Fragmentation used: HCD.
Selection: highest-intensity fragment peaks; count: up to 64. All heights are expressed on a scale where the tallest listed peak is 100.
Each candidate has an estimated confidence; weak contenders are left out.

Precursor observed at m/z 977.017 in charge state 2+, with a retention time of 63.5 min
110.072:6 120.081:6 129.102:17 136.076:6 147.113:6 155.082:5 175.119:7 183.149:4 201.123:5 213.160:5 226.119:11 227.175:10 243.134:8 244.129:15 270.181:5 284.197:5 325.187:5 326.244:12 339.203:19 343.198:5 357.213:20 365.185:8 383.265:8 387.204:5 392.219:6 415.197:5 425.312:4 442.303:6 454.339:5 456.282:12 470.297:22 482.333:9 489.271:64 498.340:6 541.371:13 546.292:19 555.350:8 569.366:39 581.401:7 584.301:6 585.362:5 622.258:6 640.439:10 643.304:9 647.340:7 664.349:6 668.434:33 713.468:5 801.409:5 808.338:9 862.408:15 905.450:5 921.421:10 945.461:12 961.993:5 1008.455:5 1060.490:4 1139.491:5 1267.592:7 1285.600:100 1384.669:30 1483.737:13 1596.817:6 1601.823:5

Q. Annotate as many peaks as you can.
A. 147.11: y1 +K, 365.19: y3 +SM, 664.35: y5 +WL, 801.41: y6 +H, 945.46: y8 +GS, 1060.49: y9 +D, 1285.60: y11 +PQ, 643.30: y11^2, 1384.67: y12 +V, 1483.74: y13 +V, 1596.82: y14 +L, 244.13: b2 +DK, 357.21: b3 +L, 470.30: b4 +L, 569.37: b5 +V, 668.43: b6 +V, 129.10: y1-H2O, 1267.59: y11-H2O, 226.12: b2-H2O, 339.20: b3-H2O, 442.30: a4, 541.37: a5, 640.44: a6, 201.12: int(LS), 213.16: int(LV), 227.18: int(LL), 325.19: int(VPQ), 326.24: int(LLV), 387.20: int(WLS), 425.31: int(LLVV), 454.34: int(KLLV), 622.26: int(PQDGSH), 110.07: H immonium

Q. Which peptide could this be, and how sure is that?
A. DKLLVVPQDGSHWLSMK, confident, 99%

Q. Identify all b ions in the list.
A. b2, b3, b4, b5 and b6.

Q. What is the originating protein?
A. UDP-glucuronosyltransferase 1A6 (UGT1A6, P19224), residues 27 to 43.

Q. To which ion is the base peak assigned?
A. The signal at m/z 1285.600 corresponds to y11, namely the last 11 residues (PQDGSHWLSMK), charge 1+.